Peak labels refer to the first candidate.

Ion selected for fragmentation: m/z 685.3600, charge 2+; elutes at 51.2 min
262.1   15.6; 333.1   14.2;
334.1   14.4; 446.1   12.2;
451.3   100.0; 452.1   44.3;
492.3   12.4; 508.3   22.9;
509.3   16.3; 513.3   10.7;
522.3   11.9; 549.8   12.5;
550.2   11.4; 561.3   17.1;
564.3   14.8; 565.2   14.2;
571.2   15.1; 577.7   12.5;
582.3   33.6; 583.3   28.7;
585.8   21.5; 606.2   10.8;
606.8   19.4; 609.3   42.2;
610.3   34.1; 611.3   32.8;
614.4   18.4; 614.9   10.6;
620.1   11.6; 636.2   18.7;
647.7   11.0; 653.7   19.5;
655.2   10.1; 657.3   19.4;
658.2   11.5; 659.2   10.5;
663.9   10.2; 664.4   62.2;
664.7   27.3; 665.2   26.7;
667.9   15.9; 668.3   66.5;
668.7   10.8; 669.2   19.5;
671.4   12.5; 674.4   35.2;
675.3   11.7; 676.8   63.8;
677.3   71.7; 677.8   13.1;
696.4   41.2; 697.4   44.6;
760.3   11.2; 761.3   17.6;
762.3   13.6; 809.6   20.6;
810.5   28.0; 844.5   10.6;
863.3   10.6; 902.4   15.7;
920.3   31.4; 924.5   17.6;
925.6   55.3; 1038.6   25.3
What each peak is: y1 +K[TMTpro] (451.3) | y2 +M (582.3) | y3 +N (696.4) | y4 +L (809.6) | y5 +D (924.5) | b2 +M[Oxidation]N (262.1) | b3 +A (333.1) | b4 +L (446.1) | b5 +D (561.3) | b6 +L (674.4) | y2-H2O (564.3) | b6-NH3 (657.3) | a7 (760.3) | precursor-H2O++ (676.8) | precursor-NH3++ (677.3) | b6 isotope (675.3)
Rank 1: M[Oxidation]NALDLNMK[TMTpro] - very high
Mods: oxidation on M1 and a TMTpro tag on K9
Formula: C51[13C]7H101N13[15N]2O18S2
Calculated mass: 1368.7066 Da
Mass error: -0.8 ppm
Bond coverage: 7 of 8
Neutral mass: 1368.705 Da
Order taken from the database: M1-N2

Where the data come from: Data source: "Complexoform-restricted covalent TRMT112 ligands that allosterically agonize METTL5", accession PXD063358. Origin (species): Homo sapiens. Experimental condition: strain: Ramos; material: cells; extract: streptavidin enrichment of probe-labelled proteins (protein-directed ABPP); method: TMT multiplex, MS3, Orbitrap; multiplexed conditions: DMSO or competitors FWG-1A, FWG-1B, FWG-2A, FWG-2B (50 µM, 3 h) followed by alkyne probes FWG-3A, FWG-3B, FWG-4A, FWG-4B (10 µM, 1 h); fraction: 05. Protease: trypsin. Fragmentation = CID. Fragment masses are of low resolution, good to about 0.5 m/z.